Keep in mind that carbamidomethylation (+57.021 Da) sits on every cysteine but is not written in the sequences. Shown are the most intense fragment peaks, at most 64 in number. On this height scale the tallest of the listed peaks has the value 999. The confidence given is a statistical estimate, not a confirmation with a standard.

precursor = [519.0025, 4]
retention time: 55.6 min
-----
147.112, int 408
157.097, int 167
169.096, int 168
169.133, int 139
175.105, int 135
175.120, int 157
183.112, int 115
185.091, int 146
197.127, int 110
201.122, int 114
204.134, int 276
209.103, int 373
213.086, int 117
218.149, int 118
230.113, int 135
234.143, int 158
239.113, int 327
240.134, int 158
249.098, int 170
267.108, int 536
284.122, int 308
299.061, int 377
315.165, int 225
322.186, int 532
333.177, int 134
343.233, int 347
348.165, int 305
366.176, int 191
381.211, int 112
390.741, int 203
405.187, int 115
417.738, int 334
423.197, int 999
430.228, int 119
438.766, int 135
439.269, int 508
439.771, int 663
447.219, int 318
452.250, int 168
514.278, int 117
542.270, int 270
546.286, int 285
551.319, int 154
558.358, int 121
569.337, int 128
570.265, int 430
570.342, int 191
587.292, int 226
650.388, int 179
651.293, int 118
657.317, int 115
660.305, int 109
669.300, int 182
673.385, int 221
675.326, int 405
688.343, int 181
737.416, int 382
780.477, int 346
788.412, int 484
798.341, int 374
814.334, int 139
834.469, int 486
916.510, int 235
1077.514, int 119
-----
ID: HEVGFQDDTQKIEVNEGK, confident, 99%
Modified residues: none
Elemental formula: C88H137N25O33
Matched intensity: 39%
Cleavages seen: 12 of 17
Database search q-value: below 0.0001
Precursor neutral mass: 2071.981 Da
Identified fragments:
  147.112 y1
  204.134 y2
  239.113 a2
  249.098 b2-H2O
  267.108 b2
  315.165 y3-H2O
  333.177 y3
  348.165 b3-H2O
  366.176 b3
  405.187 b4-H2O
  423.197 b4
  447.219 y4
  514.278 y9-NH3++
  542.270 a5
  546.286 y5
  570.265 b5
  657.317 y6-H2O
  675.326 y6
  788.412 y7
  916.510 y8
Another precursor seems to contribute: TTPSVVAFSK (2+, m/z 518.79): y2 234.143, y3 381.211, y4 452.250, y5 551.319, y6 650.388, y7 737.416, y8 834.469

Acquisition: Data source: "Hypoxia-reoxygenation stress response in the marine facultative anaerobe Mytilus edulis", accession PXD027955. Sample organism: Mytilus edulis. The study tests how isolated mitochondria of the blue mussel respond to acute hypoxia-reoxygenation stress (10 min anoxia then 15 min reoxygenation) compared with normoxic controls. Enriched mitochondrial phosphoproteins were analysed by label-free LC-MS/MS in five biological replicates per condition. Proteolytic enzyme: trypsin. The peptides were measured on Q Exactive.